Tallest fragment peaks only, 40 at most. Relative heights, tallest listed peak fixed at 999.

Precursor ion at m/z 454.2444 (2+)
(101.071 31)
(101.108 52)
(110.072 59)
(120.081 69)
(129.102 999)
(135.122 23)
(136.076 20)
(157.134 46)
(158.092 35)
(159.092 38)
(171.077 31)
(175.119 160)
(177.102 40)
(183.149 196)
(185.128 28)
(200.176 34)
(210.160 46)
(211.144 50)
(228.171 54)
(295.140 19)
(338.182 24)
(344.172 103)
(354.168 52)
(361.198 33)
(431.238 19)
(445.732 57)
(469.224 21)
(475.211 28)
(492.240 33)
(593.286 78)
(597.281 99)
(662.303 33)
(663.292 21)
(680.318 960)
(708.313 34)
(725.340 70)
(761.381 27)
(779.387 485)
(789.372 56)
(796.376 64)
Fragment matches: 175.119 y_1 | 361.198 y_2 | 492.240 y_3 | 593.286 y_4 | 680.318 y_5 | 779.387 y_6 | 228.171 b_2 | 158.092 y_1-17 | 344.172 y_2-17 | 475.211 y_3-17 | 662.303 y_5-18 | 663.292 y_5-17 | 761.381 y_6-18 | 210.160 b_2-18 | 211.144 b_2-17 | 101.108 a_1 | 200.176 a_2 | 445.732 prec-17^2 | 159.092 imm W
Proposed sequence: KVSTMWR [99%]
PTMs: none
Chemical formula: C40H66N12O10S
Mass error: -0.3 ppm
Matched intensity: 54%
Backbone bonds with an ion: 6 of 6
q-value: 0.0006
Taxon: Mus musculus

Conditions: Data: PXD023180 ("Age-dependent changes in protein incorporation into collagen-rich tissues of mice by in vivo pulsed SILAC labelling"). Source species: Mus musculus. Bone/cartilage: DTT/IAA, 4 M GuHCl, trypsin; plasma and cryomilled skin: urea/SDS extraction, methanol/chloroform precipitation, trypsin; C18 SPE. Nano-LC (50 cm EASY-Spray, 60 min gradient) on Orbitrap Fusion Lumos or Q Exactive HF. Recorded for this sample: treatment: pulsed SILAC heavy lysine diet. Proteins were subjected to digestion with trypsin. Fragmentation type: HCD.